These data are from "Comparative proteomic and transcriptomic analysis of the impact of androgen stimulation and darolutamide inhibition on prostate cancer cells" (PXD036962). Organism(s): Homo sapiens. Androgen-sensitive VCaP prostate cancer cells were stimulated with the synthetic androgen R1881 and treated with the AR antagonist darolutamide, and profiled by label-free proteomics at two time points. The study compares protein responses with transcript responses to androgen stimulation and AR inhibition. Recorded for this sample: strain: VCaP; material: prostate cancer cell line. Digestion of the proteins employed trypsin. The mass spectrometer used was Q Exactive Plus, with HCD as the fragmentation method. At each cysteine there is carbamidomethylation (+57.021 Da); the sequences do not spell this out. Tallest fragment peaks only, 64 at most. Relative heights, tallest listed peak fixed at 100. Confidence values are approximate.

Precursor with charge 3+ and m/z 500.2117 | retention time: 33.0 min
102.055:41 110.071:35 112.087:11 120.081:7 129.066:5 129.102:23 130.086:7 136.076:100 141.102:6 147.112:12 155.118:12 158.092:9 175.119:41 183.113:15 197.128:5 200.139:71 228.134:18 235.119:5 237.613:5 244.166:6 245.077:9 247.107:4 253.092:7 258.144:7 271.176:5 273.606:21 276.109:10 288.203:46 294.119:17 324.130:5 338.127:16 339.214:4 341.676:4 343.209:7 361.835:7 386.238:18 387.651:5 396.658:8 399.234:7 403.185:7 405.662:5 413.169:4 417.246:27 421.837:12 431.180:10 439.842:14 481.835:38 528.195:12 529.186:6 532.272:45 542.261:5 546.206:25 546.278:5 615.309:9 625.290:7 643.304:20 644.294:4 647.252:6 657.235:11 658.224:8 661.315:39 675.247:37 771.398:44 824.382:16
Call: [+27.9949]-QHHDEYEDEIR [0.90]
Molecular formula: C62H87N19O25
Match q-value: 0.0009
Organism: Homo sapiens
Observed mass: 1497.613 Da
Fragment ions: 136.076: immonium Y; 288.203: y2; 532.272: y4; 175.119: y1; 102.055: immonium E; 661.315: y5; 675.247: b5; 110.071: immonium H; 417.246: y3; 546.206: b4; 273.606: b4^2+; 643.304: y5-H2O; 294.119: b2; 338.127: b5^2+; 824.382: y6; 528.195: b4-H2O; 112.087: immonium R-NH3; 657.235: b5-H2O; 276.109: b2-H2O; 431.180: b3; 245.077: int DE; 158.092: y1-NH3; 658.224: b5-NH3; 253.092: int HD; 399.234: y3-H2O; 403.185: a3; 647.252: a5; 129.066: a1; 271.176: y2-NH3; 644.294: y5-NH3; 413.169: b3-H2O